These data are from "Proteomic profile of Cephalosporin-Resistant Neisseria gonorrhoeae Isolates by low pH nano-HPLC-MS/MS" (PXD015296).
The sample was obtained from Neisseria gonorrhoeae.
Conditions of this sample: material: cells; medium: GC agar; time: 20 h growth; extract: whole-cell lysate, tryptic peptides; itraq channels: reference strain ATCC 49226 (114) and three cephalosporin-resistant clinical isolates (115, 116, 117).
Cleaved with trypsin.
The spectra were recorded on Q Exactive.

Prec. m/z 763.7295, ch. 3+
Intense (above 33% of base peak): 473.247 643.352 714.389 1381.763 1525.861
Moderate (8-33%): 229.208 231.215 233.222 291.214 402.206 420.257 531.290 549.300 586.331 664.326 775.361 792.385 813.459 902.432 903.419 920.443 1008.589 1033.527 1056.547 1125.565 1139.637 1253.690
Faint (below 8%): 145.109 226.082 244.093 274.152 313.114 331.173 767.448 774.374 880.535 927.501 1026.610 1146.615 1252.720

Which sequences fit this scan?
(+144.10)-ADAALGAVNESLLQQDEEK(+144.10) 99%

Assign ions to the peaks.
- 714.389: b7+
- 643.352: b6+
- 473.247: b4+
- 813.459: b8+
- 586.331: b5+
- 291.214: y1+
- 903.419: y6-NH3+
- 1033.527: y7+
- 664.326: y4+
- 1056.547: b10+
- 920.443: y6+
- 549.300: y3+
- 792.385: y5+
- 402.206: b3+
- 420.257: y2+
- 1125.565: b11-H2O+
- 775.361: y5-NH3+
- 902.432: y6-H2O+
- 531.290: y3-H2O+
- 331.173: b2+
- 145.109: tag ion
- 244.093: int(NE)
- 927.501: b9+
- 774.374: y5-H2O+
- 1146.615: y8+
- 226.082: int(NE-H2O)

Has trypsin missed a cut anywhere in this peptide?
None were missed.

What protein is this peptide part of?
Glycine--tRNA ligase beta subunit (glyS, B4RJG3), residues 591 to 609.

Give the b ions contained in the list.
b2, b3, b4, b5, b6, b7, b8, b9 and b10.

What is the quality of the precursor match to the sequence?
We calculate m/z 763.7319, so the error is -3.2 ppm.